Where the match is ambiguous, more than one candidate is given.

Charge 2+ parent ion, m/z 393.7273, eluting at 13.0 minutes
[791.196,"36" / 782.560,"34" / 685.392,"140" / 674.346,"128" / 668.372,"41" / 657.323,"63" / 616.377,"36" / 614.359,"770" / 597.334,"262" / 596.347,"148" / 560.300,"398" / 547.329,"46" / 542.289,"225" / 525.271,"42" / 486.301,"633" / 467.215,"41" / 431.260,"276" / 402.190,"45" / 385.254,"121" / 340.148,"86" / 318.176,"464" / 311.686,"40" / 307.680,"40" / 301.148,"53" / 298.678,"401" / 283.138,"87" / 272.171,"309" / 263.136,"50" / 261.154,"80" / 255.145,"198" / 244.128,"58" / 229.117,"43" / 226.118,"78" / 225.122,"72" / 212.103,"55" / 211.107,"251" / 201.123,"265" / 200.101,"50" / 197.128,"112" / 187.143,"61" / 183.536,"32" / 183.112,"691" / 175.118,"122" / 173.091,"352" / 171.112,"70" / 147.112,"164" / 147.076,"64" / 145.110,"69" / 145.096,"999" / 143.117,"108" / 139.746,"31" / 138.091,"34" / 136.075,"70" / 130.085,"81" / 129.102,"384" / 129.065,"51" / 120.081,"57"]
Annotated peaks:
a2: 145.096
y5: 614.359
y4: 486.301
y5-H2O 2+: 298.678
b2: 173.091
y2: 272.171
y5-NH3: 597.334
y2-NH3: 255.145
y5-H2O: 596.347
y6: 685.392
y1: 175.118
y3: 385.254
b3-H2O: 283.138
b3: 301.148
int AQ: 200.101
b4: 402.190
y6-NH3: 668.372
y5 2+: 307.680
ID: TAQTLPR
Confidence: 0.99
PTMs: none; Intensity explained: 49%; Cleavages seen: 6 of 6; Source protein: HEAT repeat-containing protein 1 homolog (toe-1, Q23495); Protein positions: 917-923; Observed mass: 785.440 Da; Order not shown by the fragments: none

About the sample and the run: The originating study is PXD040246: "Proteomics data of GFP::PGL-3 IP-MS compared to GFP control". organism=Caenorhabditis elegans. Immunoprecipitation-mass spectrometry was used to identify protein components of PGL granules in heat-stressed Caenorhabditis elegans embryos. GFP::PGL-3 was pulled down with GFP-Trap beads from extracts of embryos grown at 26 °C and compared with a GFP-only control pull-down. Experimental condition: material: embryos; treatment: heat stress (26 °C); extract: GFP-Trap immunoprecipitation. Peptides were generated by digestion with trypsin. Recorded with HCD fragmentation (instrument: Orbitrap Exploris 480).